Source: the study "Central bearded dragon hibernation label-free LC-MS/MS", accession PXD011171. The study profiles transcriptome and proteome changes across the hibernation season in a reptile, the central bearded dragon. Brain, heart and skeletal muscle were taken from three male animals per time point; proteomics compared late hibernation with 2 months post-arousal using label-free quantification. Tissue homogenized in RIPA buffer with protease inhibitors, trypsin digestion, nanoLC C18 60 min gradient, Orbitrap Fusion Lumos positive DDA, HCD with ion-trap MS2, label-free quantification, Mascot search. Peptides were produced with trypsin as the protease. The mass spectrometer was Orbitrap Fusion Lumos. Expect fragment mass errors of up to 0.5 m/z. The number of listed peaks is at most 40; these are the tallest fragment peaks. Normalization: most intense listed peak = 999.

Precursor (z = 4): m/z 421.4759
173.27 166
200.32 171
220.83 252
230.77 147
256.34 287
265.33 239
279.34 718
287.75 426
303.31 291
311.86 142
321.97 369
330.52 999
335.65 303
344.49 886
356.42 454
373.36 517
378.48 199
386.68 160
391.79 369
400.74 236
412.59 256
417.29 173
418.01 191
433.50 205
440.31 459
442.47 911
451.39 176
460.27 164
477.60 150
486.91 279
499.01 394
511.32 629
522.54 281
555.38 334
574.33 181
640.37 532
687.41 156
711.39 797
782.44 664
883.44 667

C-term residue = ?
Arginine, written R.

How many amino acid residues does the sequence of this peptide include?
15 residues.

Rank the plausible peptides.
1. HKGHNIITAAEAHQR [confident]

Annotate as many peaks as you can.
220.83 y_3^2, 230.77 b_4^2, 256.34 y_4^2, 287.75 b_5^2, 303.31 y_2, 344.49 b_6^2, 356.42 y_6^2, 400.74 b_7^2, 417.29 parent-H2O^4, 433.50 y_8-H2O^2, 440.31 y_3, 442.47 y_8^2, 451.39 b_8^2, 460.27 b_4, 486.91 b_9^2, 499.01 y_9^2, 511.32 y_4, 522.54 b_10^2, 555.38 y_10^2, 574.33 b_5, 640.37 y_5, 687.41 b_6, 711.39 y_6, 782.44 y_7, 883.44 y_8

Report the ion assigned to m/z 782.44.
At m/z 782.44: y_7, corresponding to the last 7 residues (AAEAHQR), charge 1+.

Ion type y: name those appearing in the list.
y2, y3, y4, y5, y6, y7, y8, y9 and y10.

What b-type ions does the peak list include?
b4, b5, b6, b7, b8, b9 and b10.